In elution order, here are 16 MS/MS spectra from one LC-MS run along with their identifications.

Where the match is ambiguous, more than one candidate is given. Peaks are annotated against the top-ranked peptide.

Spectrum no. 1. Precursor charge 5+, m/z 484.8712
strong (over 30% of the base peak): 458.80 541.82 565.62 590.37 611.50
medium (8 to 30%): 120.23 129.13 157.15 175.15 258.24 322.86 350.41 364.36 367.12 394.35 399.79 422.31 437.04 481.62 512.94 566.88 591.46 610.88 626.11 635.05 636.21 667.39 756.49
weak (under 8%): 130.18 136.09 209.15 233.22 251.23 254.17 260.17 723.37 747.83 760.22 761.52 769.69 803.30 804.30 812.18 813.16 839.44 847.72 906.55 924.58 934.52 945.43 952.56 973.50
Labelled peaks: 175.15 [y1 +R] | 258.24 [y4(2+) +LAR] | 322.86 [y5(2+) +E] | 512.94 [y13(3+)] | 812.18 [y14(2+) +S] | 541.82 [y14(3+)] | 847.72 [y15(2+) +A] | 565.62 [y15(3+)] | 611.50 [y16(3+) +H] | 635.05 [y17(3+) +A] | 667.39 [y18(3+) +P] | 723.37 [y20(3+) +PA] | 254.17 [b2 +RP] | 422.31 [b4 +PA] | 260.17 [b5(2+) +P] | 590.37 [b6 +A] | 364.36 [b7(2+) +H] | 399.79 [b8(2+) +A] | 157.15 [y1-H2O] | 756.49 [y6-NH3] | 129.13 [a1] | 394.35 [a4] | 481.62 [prec-H2O(5+)]
Best candidate: RPPAPAHASPIRAPEVEELARR (prob. 99%)
Bond coverage: 10 of 21
From protein: Nestin (Nes, Q6P5H2)
Order taken from the database: R1-P2, P3-A4, P10-E17, L19-R21

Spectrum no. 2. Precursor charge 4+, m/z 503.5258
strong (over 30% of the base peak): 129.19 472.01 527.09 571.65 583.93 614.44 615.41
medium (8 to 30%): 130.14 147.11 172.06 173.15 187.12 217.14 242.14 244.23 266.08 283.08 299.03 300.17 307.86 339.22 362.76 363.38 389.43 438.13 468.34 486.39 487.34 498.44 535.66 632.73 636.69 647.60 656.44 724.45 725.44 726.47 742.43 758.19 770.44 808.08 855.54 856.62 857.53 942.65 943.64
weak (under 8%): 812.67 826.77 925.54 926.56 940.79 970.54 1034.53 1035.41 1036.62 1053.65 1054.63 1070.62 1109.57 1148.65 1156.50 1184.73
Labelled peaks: 147.11 [y1 +K] | 614.44 [y5] | 307.86 [y5(2+)] | 742.43 [y6 +Q] | 855.54 [y7 +L] | 942.65 [y8 +S] | 1070.62 [y9 +Q] | 808.08 [y14(2+)] | 856.62 [y15(2+) +P] | 571.65 [y15(3+)] | 172.06 [b2 +NG] | 300.17 [b3 +Q] | 498.44 [b5 +PT] | 1156.50 [b11] | 129.19 [y1-H2O] | 725.44 [y6-NH3] | 925.54 [y8-NH3] | 1053.65 [y9-NH3] | 283.08 [b3-NH3] | 527.09 [y9-H2O(2+) or b10-NH3(2+)] | 535.66 [b10(2+) or y9(2+)] | 724.45 [y6-H2O or b7-NH3] | 615.41 [y5 13C] | 726.47 [y6-NH3 13C] | 926.56 [y8-NH3 13C] | 943.64 [y8 13C] | 1054.63 [y9-NH3 13C]
Best candidate: NGQPTKDSLQSLQPLKEK (prob. 99%)
Bond coverage: 10 of 17
From protein: Signal-induced proliferation-associated 1-like protein 3 (Sipa1l3, G3X9J0)
Order taken from the database: N1-G2, K6-L9, P14-E17

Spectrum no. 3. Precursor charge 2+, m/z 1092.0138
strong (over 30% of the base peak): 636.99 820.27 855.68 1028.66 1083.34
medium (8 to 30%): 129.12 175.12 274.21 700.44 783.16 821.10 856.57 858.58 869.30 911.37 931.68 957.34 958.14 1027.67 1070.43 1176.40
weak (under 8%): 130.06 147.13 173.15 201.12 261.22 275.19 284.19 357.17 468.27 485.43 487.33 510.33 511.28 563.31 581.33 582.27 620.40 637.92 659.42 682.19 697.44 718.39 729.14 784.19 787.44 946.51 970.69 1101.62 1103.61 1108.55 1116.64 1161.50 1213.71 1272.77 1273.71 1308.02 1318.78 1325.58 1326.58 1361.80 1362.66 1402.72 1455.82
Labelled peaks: 175.12 [y1 +R] | 274.21 [y2 +V] | 700.44 [y6] | 787.44 [y7 +S] | 858.58 [y8 +A] | 1116.64 [y10 +EE] | 1272.77 [y11 +R] | 636.99 [y11(2+)] | 931.68 [y17(2+)] | 911.37 [b9] | 1325.58 [b12 +REE] | 487.33 [y4-NH3] | 1083.34 [prec-H2O(2+)] | 1273.71 [y11 13C]
Best candidate: SFSASQSTDREEASPVTEVR (prob. 90%)
Bond coverage: 8 of 19
From protein: Zinc finger and BTB domain containing 21 (Zbtb21, E9Q444)
Order taken from the database: S1-S3, A4-D9, P15-E18

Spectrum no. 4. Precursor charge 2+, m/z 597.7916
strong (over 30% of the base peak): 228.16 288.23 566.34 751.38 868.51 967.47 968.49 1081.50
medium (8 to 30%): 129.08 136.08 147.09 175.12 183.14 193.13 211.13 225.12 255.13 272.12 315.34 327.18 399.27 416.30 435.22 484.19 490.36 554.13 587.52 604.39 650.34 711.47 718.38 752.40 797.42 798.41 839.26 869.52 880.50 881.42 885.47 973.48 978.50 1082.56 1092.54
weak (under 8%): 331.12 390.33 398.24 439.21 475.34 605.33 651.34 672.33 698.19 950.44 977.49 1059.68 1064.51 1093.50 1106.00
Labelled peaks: 175.12 [y1 +R] | 288.23 [y2 +L] | 490.36 [y4 +SD] | 604.39 [y5 +N] | 751.38 [y6 +F] | 880.50 [y7 +E] | 967.47 [y8 +S] | 484.19 [y8(2+)] | 1081.50 [y9 +N] | 228.16 [b2 +IN] | 950.44 [y8-NH3] | 475.34 [y8-H2O(2+)] | 1064.51 [y9-NH3] | 211.13 [b2-NH3] | 416.30 [a4] | 605.33 [y5 13C] | 752.40 [y6 13C] | 968.49 [y8 13C] | 1082.56 [y9 13C]
Best candidate: INSEFNSDLR (prob. 99%)
Bond coverage: 8 of 9
From protein: Centrosome-associated protein ALMS1 (Alms1, Q8K4E0)
Order taken from the database: S7-D8

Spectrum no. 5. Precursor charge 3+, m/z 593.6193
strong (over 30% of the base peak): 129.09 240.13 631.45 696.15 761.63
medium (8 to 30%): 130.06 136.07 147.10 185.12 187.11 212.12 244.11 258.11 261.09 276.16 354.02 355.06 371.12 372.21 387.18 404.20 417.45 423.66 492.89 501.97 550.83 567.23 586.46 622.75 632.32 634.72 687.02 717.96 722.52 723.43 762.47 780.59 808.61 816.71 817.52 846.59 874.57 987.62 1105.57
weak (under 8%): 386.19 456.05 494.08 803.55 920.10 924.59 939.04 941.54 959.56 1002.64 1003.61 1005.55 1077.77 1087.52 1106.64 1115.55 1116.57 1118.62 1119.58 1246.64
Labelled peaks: 147.10 [y1 +K] | 276.16 [y2 +E] | 404.20 [y3 +Q] | 846.59 [y7] | 423.66 [y7(2+)] | 1002.64 [y8 +R] | 567.23 [y9(2+) +M] | 631.45 [y10(2+) +Q] | 696.15 [y11(2+) +E] | 761.63 [y12(2+) +M] | 550.83 [y13(3+) +Q] | 258.11 [b2 +EQ] | 129.09 [y1-H2O] | 386.19 [y3-H2O] | 387.18 [y3-NH3] | 492.89 [y8-H2O(2+)] | 1115.55 [y9-H2O] | 687.02 [y11-H2O(2+)] | 240.13 [b2-H2O] | 371.12 [b3-H2O] | 372.21 [b3-NH3] | 501.97 [y8(2+) or b8-H2O(2+)]
Best candidate: EQMEQMRSELLQEK (prob. 99%)
Bond coverage: 10 of 13
From protein: Cingulin-like protein 1 (Cgnl1, Q6AW69)
Order taken from the database: S8-L11

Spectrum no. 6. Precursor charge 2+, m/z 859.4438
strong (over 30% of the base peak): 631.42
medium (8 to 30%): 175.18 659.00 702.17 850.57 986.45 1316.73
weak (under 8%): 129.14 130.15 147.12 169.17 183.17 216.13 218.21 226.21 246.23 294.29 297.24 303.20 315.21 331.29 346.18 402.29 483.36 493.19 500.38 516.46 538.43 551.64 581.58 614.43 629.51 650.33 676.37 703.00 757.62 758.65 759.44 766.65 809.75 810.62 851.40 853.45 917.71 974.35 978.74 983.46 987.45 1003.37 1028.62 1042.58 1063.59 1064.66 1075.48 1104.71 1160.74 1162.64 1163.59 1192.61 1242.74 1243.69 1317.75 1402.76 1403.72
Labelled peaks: 147.12 [y1 +K] | 218.21 [y2 +A] | 331.29 [y3 +L] | 516.46 [y5 +AN] | 629.51 [y6 +I] | 1104.71 [y10] | 1316.73 [y12 +PD] | 659.00 [y12(2+)] | 1403.72 [y13 +S] | 702.17 [y13(2+)] | 315.21 [b3 +VSQ] | 402.29 [b4 +S] | 614.43 [b6 +PD] | 974.35 [b9 +TKM] | 129.14 [y1-H2O] | 986.45 [y9-NH3] | 169.17 [b2-H2O] | 297.24 [b3-H2O] | 850.57 [prec-H2O(2+)] | 987.45 [y9-NH3 13C] | 1317.75 [y12 13C]
Best candidate: VSQSPDTKMDIANLAK (prob. 99%)
Bond coverage: 9 of 15
From protein: Rac GTPase-activating protein 1 (Racgap1, Q9WVM1)
Order taken from the database: V1-Q3, P5-D6, T7-M9, A12-N13

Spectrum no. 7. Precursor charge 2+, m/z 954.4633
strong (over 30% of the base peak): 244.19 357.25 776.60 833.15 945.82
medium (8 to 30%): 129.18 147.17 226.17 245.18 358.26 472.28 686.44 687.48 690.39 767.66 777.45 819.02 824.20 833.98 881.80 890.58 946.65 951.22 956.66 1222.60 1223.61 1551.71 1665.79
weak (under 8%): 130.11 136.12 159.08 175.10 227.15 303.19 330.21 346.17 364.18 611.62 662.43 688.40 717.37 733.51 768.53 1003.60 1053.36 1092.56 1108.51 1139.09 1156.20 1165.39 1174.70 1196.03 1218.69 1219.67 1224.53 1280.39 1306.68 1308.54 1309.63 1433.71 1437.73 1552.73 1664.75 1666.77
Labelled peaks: 147.17 [y1 +K] | 357.25 [y3 +LP] | 472.28 [y4 +D] | 686.44 [y6 +TL] | 1218.69 [y10] | 890.58 [y15(2+)] | 690.39 [b6] | 1222.60 [b10] | 1551.71 [b13 +TLD] | 776.60 [b13(2+)] | 129.18 [y1-H2O] | 1306.68 [b11-NH3] | 226.17 [b2-H2O or y2-H2O] | 244.19 [y2 or b2] | 833.15 [y14(2+) or b14(2+)] | 945.82 [prec-H2O(2+)] | 358.26 [y3 13C] | 687.48 [y6 13C] | 1219.67 [y10 13C] | 1223.61 [b10 13C] | 1552.73 [b13 13C]
Best candidate: KDAEMDRNFDTLDLPK (prob. 99%)
Bond coverage: 6 of 15
From protein: Splicing regulator ARVCF (Arvcf, P98203)
Order taken from the database: D2-D6, R7-D10, T11-L12, L14-P15

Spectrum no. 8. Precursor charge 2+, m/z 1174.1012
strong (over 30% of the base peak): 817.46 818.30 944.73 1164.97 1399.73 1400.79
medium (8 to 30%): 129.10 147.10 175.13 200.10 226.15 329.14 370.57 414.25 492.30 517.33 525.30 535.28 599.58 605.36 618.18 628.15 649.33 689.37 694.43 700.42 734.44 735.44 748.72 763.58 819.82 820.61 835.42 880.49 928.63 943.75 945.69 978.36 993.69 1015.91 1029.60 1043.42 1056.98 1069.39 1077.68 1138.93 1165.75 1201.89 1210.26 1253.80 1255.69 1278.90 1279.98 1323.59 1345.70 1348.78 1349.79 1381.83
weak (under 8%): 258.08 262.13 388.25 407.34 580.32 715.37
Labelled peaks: 147.10 [y1 +K] | 407.34 [y3 +FL] | 535.28 [y4 +K] | 649.33 [y5 +N] | 1029.60 [y9] | 1399.73 [y13] | 700.42 [y13(2+)] | 928.63 [y17(2+)] | 1138.93 [y20(2+) +QEY] | 200.10 [b2 +AQ] | 329.14 [b3 +E] | 492.30 [b4 +Y] | 605.36 [b5 +L] | 734.44 [b6 +E] | 835.42 [b7 +T] | 129.10 [y1-H2O] | 517.33 [y4-H2O] | 1381.83 [y13-H2O] | 817.46 [b7-H2O] | 1164.97 [prec-H2O(2+)] | 818.30 [b7-H2O 13C] | 1400.79 [y13 13C]
Best candidate: AQEYLETLPSGEHSGVNKFLK (prob. 99%)
Bond coverage: 13 of 20
From protein: DENN domain-containing protein 2A (Dennd2a, Q8C4S8)
Order taken from the database: P9-E12, H13-V16, F19-L20

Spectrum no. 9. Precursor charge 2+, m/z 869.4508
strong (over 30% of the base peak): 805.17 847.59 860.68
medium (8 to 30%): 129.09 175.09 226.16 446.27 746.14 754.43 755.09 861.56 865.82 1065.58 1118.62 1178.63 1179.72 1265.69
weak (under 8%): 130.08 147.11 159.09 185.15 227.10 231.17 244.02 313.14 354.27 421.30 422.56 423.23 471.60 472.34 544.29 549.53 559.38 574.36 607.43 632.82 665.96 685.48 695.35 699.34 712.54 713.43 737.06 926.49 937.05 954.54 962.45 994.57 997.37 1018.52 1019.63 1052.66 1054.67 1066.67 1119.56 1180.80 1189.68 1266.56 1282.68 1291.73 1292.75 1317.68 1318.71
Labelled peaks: 175.09 [y1 +R] | 421.30 [y3 +VF] | 607.43 [y5 +GE] | 1282.68 [y11] | 754.43 [y13(2+) +PQ] | 805.17 [y14(2+) +T] | 231.17 [b2 +ET] | 1317.68 [b12] | 847.59 [y7-NH3] | 994.57 [y8-NH3] | 1065.58 [y9-NH3] | 1178.63 [y10-NH3] | 1265.69 [y11-NH3] | 860.68 [prec-H2O(2+)] | 1066.67 [y9-NH3 13C] | 1266.56 [y11-NH3 13C] | 1318.71 [b12 13C]
Best candidate: ETPQSLAFTRGEVFR (prob. 90%)
Bond coverage: 6 of 14
From protein: Tight junction protein 2 (Tjp2, Q9Z0U1)
Order taken from the database: P3-Q4, S5-R10, G11-E12, V13-F14

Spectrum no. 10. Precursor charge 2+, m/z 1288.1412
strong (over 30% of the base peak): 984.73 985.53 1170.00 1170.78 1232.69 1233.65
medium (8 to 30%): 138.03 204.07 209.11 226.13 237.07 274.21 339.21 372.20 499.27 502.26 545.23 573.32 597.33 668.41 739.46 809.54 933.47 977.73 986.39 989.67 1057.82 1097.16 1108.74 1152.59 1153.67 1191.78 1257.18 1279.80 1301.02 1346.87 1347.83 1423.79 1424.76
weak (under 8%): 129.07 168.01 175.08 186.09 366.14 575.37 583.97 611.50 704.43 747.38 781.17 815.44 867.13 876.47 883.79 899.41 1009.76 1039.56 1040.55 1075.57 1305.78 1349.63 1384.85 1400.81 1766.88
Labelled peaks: 372.20 [y3 +PQK] | 597.33 [y5 +PQ] | 668.41 [y6 +A] | 739.46 [y7 +A] | 876.47 [y8 +H] | 1039.56 [y9 +Y] | 1766.88 [y15] | 883.79 [y15(2+)] | 1057.82 [y18(2+) +LYA] | 1170.00 [y20(2+) +PQ] | 237.07 [b2 +HV] | 575.37 [b5 +PQL] | 809.54 [b7 +YA] | 704.43 [b12(2+)] | 129.07 [y1-H2O] | 209.11 [a2]
Best candidate: HVPQLYAPELMQEYHAAPQPQK (prob. 99%)
Bond coverage: 11 of 21
From protein: Unconventional myosin-XIX (Myo19, Q5SV80)
Order taken from the database: H1-V2, P3-Q4, Y6-A7, P8-Q12, P18-Q19, P20-K22

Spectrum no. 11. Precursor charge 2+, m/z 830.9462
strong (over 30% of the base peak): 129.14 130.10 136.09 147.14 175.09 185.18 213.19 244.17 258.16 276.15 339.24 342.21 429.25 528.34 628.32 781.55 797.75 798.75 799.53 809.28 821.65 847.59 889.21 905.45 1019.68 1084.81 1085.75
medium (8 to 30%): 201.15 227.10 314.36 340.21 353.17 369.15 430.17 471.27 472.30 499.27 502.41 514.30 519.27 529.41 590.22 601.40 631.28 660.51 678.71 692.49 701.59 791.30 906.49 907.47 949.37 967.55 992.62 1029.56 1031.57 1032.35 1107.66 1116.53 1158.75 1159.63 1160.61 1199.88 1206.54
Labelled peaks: 147.14 [y1 +K] | 276.15 [y2 +E] | 502.41 [y4 +IL] | 949.37 [y8] | 1206.54 [y10 +EQ] | 660.51 [y11(2+) +L] | 781.55 [y13(2+) +LE] | 213.19 [b2 +VL] | 342.21 [b3 +E] | 472.30 [b8(2+)] | 1159.63 [b10 +TD] | 129.14 [y1-H2O] | 185.18 [a2] | 314.36 [a3]
Best candidate: VLELEQKCTDILEK (prob. 99%)
Bond coverage: 9 of 13
From protein: Cytospin-B (Specc1, Q5SXY1)
Order taken from the database: E5-Q6, K7-C8, T9-D10

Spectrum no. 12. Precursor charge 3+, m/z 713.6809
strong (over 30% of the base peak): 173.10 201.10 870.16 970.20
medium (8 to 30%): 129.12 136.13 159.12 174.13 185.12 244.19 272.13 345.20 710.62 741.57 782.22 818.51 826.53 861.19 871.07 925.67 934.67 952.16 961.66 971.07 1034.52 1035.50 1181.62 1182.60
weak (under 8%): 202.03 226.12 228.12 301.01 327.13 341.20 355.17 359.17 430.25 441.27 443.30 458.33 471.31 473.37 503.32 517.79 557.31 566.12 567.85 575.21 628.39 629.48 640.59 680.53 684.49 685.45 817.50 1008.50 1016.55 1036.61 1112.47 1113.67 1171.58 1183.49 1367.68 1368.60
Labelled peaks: 244.19 [y2 +PK] | 345.20 [y3 +T] | 473.37 [y4 +K] | 818.51 [y7 +SEE] | 1034.52 [y9 +SE] | 517.79 [y9(2+)] | 1181.62 [y10 +F] | 1367.68 [y11 +W] | 684.49 [y11(2+)] | 741.57 [y12(2+) +N] | 826.53 [y14(2+) +GL] | 870.16 [y15(2+) +S] | 934.67 [y16(2+) +E] | 970.20 [y17(2+) +A] | 201.10 [b2 +SL] | 272.13 [b3 +A] | 129.12 [y1-H2O] | 226.12 [y2-H2O] | 327.13 [y3-H2O] | 1016.55 [y9-H2O] | 817.50 [y14-H2O(2+)] | 925.67 [y16-H2O(2+)] | 173.10 [a2] | 159.12 [imm(W)] | 1035.50 [y9 13C] | 1182.60 [y10 13C] | 1368.60 [y11 13C]
Best candidate: SLAESGLNWFSESEEKTPK (prob. 99%)
Bond coverage: 12 of 18
From protein: Neuron navigator 1 (Nav1, Q8CH77)
Order taken from the database: S1-L2, G6-L7, S11-E12, S13-E15, P18-K19

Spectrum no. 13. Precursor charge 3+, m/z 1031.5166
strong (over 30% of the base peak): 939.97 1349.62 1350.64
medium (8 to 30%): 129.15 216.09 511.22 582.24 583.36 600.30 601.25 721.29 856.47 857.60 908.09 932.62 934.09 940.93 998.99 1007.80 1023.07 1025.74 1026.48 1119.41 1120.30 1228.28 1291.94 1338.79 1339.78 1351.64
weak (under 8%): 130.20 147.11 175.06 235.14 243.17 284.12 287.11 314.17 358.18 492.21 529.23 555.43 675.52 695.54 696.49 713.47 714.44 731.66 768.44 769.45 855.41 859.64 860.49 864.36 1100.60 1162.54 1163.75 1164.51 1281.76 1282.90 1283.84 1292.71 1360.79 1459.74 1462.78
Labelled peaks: 147.11 [y1 +K] | 856.47 [y7] | 1281.76 [y12] | 1338.79 [y13 +G] | 1291.94 [y25(2+)] | 939.97 [y27(3+) +PH] | 511.22 [b4] | 721.29 [b13(2+)] | 1026.48 [b20(2+)] | 129.15 [y1-H2O] | 243.17 [y2-NH3] | 932.62 [y19-H2O(2+)] | 1119.41 [b22(2+) or y22(2+)] | 857.60 [y7 13C] | 1339.78 [y13 13C]
Best candidate: FEPHQESGWLGDGVSKGPAASVPLQEELK (prob. 90%)
Bond coverage: 8 of 28
From protein: Microtubule cross-linking factor 1 (Mtcl1, Q3UHU5)
Order taken from the database: F1-E2, P3-H4, Q5-G13, V14-K16, P18-A20, S21-V22, P23-L28

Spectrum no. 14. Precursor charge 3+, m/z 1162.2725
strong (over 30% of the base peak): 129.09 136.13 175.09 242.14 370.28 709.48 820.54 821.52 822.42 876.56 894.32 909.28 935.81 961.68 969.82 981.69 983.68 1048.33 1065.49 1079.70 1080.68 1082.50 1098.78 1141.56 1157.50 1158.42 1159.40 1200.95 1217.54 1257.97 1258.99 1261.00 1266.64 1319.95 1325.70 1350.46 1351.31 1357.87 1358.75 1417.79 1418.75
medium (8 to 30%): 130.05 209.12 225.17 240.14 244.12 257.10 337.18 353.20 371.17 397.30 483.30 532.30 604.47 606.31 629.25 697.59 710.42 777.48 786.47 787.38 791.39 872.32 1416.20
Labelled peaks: 606.31 [y5] | 822.42 [y7 +TD] | 1079.70 [y9 +KE] | 604.47 [y10(2+) +Q] | 1417.79 [y12 +PL] | 709.48 [y12(2+)] | 1157.50 [y20(2+)] | 1200.95 [y21(2+) +S] | 1350.46 [y23(2+) +WL] | 1416.20 [y24(2+) +M] | 242.14 [b2 +LQ] | 370.28 [b3 +Q] | 483.30 [b4 +L] | 786.47 [b7 +TAM] | 129.09 [y1-H2O] | 257.10 [y2-H2O] | 225.17 [b2-NH3] | 353.20 [b3-NH3] | 1418.75 [y12 13C]
Best candidate: LQQLTAMWLSDNQSKPLIPLQKETDTETQK (prob. 90%)
Bond coverage: 12 of 29
From protein: Erbin (Erbin, Q80TH2)
Order taken from the database: L1-Q2, T5-A6, W8-L9, D11-I18, P19-L20, K22-E23, T24-D25, T26-K30

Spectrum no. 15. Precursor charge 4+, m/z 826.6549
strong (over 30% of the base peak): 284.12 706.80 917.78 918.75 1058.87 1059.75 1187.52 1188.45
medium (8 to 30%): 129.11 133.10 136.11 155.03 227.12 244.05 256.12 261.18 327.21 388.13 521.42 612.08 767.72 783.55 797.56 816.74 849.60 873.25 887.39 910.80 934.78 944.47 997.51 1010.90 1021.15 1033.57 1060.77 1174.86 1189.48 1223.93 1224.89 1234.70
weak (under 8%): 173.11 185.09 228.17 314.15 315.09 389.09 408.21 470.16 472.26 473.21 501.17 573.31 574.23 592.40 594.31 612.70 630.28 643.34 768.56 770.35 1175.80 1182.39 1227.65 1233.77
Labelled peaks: 261.18 [y2 +NK] | 408.21 [y3 +F] | 521.42 [y4 +L] | 592.40 [y5 +A] | 1033.57 [y9] | 1233.77 [y11 +SL] | 917.78 [y17(2+)] | 612.08 [y17(3+)] | 1010.90 [y19(2+) +GE] | 1058.87 [y20(2+) +P] | 706.80 [y20(3+)] | 997.51 [y28(3+)] | 1021.15 [y29(3+) +A] | 244.05 [b2 +DQ] | 315.09 [b3 +A] | 1187.52 [b11] | 594.31 [b11(2+)] | 129.11 [y1-H2O] | 944.47 [y8-H2O] | 227.12 [b2-NH3] | 1188.45 [b11 13C]
Best candidate: DQANEGRESAEPGEPDSSTLSLAEKLALFNK (prob. 90%)
Bond coverage: 11 of 30
From protein: Supervillin (Svil, Q8K4L3)
Order taken from the database: D1-Q2, N4-E11, G13-E14, P15-L20, S21-L22, A23-L26, N30-K31

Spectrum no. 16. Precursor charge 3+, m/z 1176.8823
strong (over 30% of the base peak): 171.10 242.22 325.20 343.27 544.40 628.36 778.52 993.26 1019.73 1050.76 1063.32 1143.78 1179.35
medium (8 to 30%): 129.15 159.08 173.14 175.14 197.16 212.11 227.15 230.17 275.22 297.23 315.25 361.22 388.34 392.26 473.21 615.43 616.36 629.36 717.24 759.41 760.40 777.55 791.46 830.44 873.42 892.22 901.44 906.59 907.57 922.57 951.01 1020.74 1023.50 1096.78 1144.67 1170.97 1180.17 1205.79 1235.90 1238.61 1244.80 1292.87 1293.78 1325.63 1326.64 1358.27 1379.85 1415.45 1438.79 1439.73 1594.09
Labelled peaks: 275.22 [y2 +KK] | 388.34 [y3 +L] | 544.40 [y5 +GV] | 615.43 [y6 +A] | 778.52 [y7 +Y] | 906.59 [y8 +Q] | 1019.73 [y9 +L] | 1205.79 [y11 +SV] | 1292.87 [y12 +S] | 1379.85 [y13 +S] | 777.55 [y15(2+) +SS] | 892.22 [y17(2+) +ND] | 993.26 [y19(2+) +SD] | 1050.76 [y20(2+) +D] | 1143.78 [y21(2+) +W] | 1179.35 [y22(2+) +A] | 1235.90 [y23(2+) +L] | 1415.45 [y26(2+) +DED] | 1594.09 [y29(2+) +PEM] | 1063.32 [y29(3+)] | 1096.78 [y30(3+) +T] | 171.10 [b2 +LG] | 242.22 [b3 +A] | 343.27 [b4 +T] | 129.15 [y1-H2O] | 325.20 [b4-H2O] | 315.25 [a4] | 1170.97 [prec-H2O(3+)] | 159.08 [imm(W)] | 616.36 [y6 13C] | 907.57 [y8 13C] | 1020.74 [y9 13C]
Best candidate: LGATPEMDEDLAWDSDNDSSSSSVLQYAGVLKK (prob. 99%)
Bond coverage: 21 of 32
Order taken from the database: L1-G2, P5-M7, D8-D10, S15-D16, N17-D18, S23-V24, G29-V30

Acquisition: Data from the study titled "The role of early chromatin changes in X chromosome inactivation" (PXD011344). Species sampled: Mus musculus. Sample conditions: strain: TX1072 female embryonic stem cell line or derived clone; material: embryonic stem cell nuclear extract; extract: anti-FLAG immunoprecipitation, on-bead digest. Protease: trypsin. Tandem mass spectra were obtained on Orbitrap Fusion by means of HCD fragmentation. Fragment m/z values are accurate only to about 0.5.